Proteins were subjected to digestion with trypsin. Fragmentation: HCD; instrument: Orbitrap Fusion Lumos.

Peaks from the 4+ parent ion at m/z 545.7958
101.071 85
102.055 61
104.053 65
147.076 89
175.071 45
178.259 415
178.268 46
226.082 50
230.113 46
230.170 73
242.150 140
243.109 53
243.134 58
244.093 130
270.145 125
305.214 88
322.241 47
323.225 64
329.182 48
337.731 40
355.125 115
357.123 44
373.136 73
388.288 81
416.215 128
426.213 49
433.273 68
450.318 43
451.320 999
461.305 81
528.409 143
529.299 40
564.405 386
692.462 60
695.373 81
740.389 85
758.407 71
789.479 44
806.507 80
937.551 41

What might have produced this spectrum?
1) SSIQITGALEDQMNQLK[+304.2071] | near certain, 99%

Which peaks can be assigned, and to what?
101.071 imm Q, 102.055 imm E, 104.053 imm M, 147.076 a2, 175.071 b2, 230.113 internal TGA, 242.150 internal IQ, 243.109 internal NQ, 243.134 internal LE, 244.093 internal DQ, 270.145 b3-H2O, 305.214 tag ion, 329.182 internal SIQ, 355.125 internal EDQ-H2O, 373.136 internal EDQ, 416.215 b4, 451.320 y1, 529.299 b5, 564.405 y2, 692.462 y3, 740.389 b8-H2O, 758.407 b8, 789.479 y4-NH3, 806.507 y4, 937.551 y5

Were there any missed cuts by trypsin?
Zero missed sites.